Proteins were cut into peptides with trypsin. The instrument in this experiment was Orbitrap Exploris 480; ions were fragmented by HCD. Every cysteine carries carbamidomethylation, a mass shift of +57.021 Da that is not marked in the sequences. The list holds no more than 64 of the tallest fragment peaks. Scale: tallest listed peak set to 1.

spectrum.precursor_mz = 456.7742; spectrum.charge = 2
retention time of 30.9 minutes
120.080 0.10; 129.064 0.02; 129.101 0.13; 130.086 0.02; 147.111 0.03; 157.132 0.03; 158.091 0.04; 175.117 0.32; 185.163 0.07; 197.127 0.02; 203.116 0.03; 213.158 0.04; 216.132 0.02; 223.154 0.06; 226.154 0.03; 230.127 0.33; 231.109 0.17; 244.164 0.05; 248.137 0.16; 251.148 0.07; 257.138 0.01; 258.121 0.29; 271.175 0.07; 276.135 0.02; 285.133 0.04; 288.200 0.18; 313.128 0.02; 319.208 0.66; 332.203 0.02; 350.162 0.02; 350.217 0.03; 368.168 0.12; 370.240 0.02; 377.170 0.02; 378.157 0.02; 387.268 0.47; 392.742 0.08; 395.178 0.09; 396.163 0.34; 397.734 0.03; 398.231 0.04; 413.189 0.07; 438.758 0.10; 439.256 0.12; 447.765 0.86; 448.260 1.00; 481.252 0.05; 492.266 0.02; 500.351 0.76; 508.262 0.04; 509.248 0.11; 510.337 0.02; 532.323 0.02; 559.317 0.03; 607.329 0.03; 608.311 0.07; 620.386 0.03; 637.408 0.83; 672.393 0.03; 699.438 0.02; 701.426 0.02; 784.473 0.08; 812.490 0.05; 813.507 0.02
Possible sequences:
1. QFHLVLR	0.99
Modified residues: none
Formula: C43H69N13O9
Calculated monoisotopic mass: 911.5341 Da
Matched intensity: 81%
Bonds covered: 6 of 6
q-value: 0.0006
Observed mass: 911.534 Da
Order not fixed by the main ion series: none
Marked peaks: 120.08 = F immonium, 158.09 = y1-NH3, 175.12 = y1, 185.16 = int(LV-CO), 213.16 = int(LV), 223.15 = int(HL-CO), 248.14 = a2, 251.15 = int(HL), 257.14 = int(FH-CO), 258.12 = b2-H2O, 271.18 = y2-NH3, 276.14 = b2, 285.13 = int(FH), 288.20 = y2, 319.21 = y5^2, 350.22 = int(HLV), 370.24 = y3-NH3, 387.27 = y3, 392.74 = y6^2, 395.18 = b3-H2O, 396.16 = b3-NH3, 413.19 = b3, 447.77 = precursor-H2O^2, 448.26 = precursor-NH3^2, 500.35 = y4, 508.26 = b4-H2O, 509.25 = b4-NH3, 607.33 = b5-H2O, 608.31 = b5-NH3, 620.39 = y5-NH3, 637.41 = y5, 784.47 = y6